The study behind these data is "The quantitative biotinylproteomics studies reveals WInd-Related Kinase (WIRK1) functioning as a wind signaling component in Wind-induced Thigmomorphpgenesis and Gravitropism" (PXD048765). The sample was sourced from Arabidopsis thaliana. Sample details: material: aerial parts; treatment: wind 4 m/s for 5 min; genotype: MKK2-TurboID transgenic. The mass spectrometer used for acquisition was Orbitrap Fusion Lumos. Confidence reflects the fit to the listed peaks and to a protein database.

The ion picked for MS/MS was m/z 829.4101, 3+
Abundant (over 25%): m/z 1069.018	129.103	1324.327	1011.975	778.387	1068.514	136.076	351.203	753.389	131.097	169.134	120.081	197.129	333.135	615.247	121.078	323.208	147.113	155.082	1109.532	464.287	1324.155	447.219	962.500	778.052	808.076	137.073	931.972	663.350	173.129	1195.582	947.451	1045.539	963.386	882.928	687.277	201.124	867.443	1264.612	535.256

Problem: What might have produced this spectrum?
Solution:
#1 PGPVIEEVNEEALM(ox)DAIKEQMK | 99%

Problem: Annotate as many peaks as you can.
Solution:
- y1-H2O+, 129.103
- b2-H2O+, 137.073
- y1+, 147.113
- b2+, 155.082
- a4+, 323.208
- b4+, 351.203
- b5+, 464.287
- y4+, 535.256
- y5+, 663.350
- y20+++, 778.052
- y20+++ isotope, 778.387
- parent-CH4SO+++, 808.076
- y15++, 882.928
- y16++, 947.451
- y8+, 962.500
- y17++, 1011.975
- y9-CH4SO+, 1045.539
- y18++, 1068.514
- y18++ isotope, 1069.018
- y9+, 1109.532
- b12+, 1264.612